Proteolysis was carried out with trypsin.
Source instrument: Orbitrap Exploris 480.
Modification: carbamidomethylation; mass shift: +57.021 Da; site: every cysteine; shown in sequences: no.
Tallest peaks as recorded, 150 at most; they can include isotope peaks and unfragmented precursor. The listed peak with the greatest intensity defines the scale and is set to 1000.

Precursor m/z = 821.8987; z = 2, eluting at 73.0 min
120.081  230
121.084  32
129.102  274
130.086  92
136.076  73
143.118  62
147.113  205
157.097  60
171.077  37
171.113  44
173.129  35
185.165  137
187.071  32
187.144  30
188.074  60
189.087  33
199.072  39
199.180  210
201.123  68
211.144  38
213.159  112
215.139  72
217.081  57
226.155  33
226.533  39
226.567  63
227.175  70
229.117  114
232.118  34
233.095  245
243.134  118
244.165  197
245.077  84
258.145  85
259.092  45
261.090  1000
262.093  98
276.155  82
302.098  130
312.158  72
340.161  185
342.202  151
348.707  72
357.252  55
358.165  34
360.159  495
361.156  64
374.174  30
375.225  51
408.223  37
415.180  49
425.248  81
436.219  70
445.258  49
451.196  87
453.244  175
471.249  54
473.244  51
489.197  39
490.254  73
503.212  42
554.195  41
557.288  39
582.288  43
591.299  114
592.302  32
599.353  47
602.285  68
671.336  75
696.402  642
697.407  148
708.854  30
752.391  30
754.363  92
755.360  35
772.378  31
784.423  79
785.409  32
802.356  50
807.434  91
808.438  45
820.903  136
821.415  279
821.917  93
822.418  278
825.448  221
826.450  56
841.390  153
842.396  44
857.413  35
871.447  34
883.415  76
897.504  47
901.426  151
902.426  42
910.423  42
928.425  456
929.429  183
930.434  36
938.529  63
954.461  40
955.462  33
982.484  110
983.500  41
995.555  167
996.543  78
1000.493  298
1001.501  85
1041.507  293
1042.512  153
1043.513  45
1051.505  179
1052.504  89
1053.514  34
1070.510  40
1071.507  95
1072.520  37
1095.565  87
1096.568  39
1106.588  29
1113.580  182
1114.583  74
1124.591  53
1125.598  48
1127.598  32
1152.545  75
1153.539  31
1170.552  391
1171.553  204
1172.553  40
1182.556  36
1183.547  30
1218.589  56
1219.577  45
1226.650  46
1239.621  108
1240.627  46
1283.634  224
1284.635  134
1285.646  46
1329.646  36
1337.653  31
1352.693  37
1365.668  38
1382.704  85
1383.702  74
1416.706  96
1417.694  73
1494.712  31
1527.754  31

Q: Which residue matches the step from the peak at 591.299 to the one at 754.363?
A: They sit 163.064 apart, and that matches tyrosine (Y) (residue mass 163.063).

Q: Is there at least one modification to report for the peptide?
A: Nope.

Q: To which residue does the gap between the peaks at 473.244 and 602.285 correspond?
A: The spacing of 129.041 matches glutamate (E), whose residue mass is 129.043.

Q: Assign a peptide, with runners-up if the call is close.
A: MEVIEISSYTDVEK
How sure: secure
Other possibilities: none found

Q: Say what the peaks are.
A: y1 147.113 | y2 276.155 | y3 375.225 | y4 490.254 | y5 591.299 | y6 754.363 | y7 841.390 | y8 928.425 | y9 1041.507 | y10 1170.552 | y11 1283.634 | y12 1382.704 | b2 261.090 | b3 360.159 | b4 473.244 | b5 602.285 | y1-H2O 129.102 | y1-NH3 130.086 | y2-H2O 258.145 | y8-H2O 910.423 | y10-H2O 1152.545 | y12-NH3 1365.668 | y13-NH3 1494.712 | a2 233.095 | int EVI 342.202 | imm(Y) 136.076 | b2 13C 262.093 | y5 13C 592.302 | y6 13C 755.360 | y7 13C 842.396 | y8 13C 929.429 | y8 13C2 930.434 | y9 13C 1042.512 | y9 13C2 1043.513 | y10-H2O 13C 1153.539 | y10 13C 1171.553 | y10 13C2 1172.553 | y11 13C 1284.635 | y11 13C2 1285.646 | y12 13C 1383.702

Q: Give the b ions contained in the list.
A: b2, b3, b4 and b5.